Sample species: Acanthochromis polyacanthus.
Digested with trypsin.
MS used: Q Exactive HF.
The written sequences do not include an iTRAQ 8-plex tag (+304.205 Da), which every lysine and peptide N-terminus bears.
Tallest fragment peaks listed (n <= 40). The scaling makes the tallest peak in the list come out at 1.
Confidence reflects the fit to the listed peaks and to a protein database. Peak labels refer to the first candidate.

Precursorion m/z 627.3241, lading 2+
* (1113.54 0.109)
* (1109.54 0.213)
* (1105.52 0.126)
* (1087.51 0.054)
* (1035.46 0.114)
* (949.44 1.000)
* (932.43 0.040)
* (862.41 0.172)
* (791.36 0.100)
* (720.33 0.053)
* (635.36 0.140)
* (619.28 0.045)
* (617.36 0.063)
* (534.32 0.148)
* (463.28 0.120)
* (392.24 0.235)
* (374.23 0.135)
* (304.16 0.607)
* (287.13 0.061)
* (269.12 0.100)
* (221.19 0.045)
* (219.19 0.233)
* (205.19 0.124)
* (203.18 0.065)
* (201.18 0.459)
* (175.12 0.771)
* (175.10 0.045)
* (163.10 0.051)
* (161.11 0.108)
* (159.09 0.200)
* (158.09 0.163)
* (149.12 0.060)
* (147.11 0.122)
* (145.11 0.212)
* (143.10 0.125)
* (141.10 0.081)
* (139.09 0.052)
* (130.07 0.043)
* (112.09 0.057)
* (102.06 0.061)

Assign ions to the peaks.
175.12 -> y1, 304.16 -> y2, 619.28 -> y4, 720.33 -> y5, 791.36 -> y6, 862.41 -> y7, 392.24 -> b1, 463.28 -> b2, 534.32 -> b3, 635.36 -> b4, 158.09 -> y1-NH3, 287.13 -> y2-NH3, 617.36 -> b4-H2O, 102.06 -> E immonium, 112.09 -> R-NH3 immonium, 159.09 -> W immonium

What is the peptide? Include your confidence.
#1 SAATWEER (confidence 99%)